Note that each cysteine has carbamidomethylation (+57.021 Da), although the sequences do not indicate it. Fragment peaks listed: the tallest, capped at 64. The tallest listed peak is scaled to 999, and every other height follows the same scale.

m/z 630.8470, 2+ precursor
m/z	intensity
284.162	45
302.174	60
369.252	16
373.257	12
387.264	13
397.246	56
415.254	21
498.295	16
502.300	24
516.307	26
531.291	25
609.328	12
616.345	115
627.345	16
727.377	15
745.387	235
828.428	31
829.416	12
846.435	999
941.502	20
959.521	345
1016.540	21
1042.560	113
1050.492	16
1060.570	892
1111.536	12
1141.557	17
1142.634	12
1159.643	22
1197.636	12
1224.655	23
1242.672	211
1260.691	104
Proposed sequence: TVTITENEVVR (99%)
PTMs: none; Monoisotopic mass: 1259.6721 Da; Precursor mass error: +5.8 ppm; Matched intensity: 89%; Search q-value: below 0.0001; Observed mass: 1259.679 Da; Order taken from the database: V9-R11
Identified fragments:
284.162	45	b3-H2O
302.174	60	b3
369.252	16	?
373.257	12	y3
387.264	13	a4
397.246	56	b4-H2O
415.254	21	b4
498.295	16	b5-H2O
502.300	24	y4
516.307	26	b5
531.291	25	?
609.328	12	?
616.345	115	y5
627.345	16	b6-H2O
727.377	15	y6-H2O
745.387	235	y6
828.428	31	y7-H2O
829.416	12	y7-NH3
846.435	999	y7
941.502	20	y8-H2O
959.521	345	y8
1016.540	21	?
1042.560	113	y9-H2O
1050.492	16	?
1060.570	892	y9
1111.536	12	?
1141.557	17	?
1142.634	12	?
1159.643	22	y10
1197.636	12	?
1224.655	23	?
1242.672	211	?
1260.691	104	parent

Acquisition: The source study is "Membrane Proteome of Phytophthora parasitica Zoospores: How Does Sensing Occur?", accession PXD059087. Sample origin: Phytophthora nicotianae. The peptides result from digestion with trypsin. Instrument = timsTOF Pro.